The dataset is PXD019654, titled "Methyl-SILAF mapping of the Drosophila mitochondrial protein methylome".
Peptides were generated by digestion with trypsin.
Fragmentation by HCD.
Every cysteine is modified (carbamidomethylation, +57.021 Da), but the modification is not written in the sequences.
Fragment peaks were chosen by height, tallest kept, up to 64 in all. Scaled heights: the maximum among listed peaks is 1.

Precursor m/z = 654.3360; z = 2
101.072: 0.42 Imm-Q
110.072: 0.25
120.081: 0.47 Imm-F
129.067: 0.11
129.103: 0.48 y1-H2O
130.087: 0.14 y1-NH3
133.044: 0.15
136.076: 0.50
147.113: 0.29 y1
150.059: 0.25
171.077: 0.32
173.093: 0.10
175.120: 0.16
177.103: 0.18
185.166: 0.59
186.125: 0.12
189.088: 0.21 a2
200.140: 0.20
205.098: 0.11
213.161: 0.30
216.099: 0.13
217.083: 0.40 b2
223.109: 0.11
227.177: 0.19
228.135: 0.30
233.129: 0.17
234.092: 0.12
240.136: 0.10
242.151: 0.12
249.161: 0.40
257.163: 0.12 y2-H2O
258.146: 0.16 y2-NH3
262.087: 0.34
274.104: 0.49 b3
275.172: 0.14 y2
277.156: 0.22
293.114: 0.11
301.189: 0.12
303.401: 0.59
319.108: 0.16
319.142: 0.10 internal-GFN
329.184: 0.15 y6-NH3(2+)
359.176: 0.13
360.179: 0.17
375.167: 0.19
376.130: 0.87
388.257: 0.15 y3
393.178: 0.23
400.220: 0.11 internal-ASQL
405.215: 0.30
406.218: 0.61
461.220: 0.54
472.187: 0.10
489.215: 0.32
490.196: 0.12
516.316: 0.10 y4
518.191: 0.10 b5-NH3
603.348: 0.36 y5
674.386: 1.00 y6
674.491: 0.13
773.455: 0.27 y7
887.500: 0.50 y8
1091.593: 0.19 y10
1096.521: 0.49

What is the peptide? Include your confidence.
{"TDGFNVASQLQK": "99%"}

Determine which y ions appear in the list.
y1, y2, y3, y4, y5, y6, y7, y8 and y10.

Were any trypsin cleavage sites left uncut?
No missed cleavages.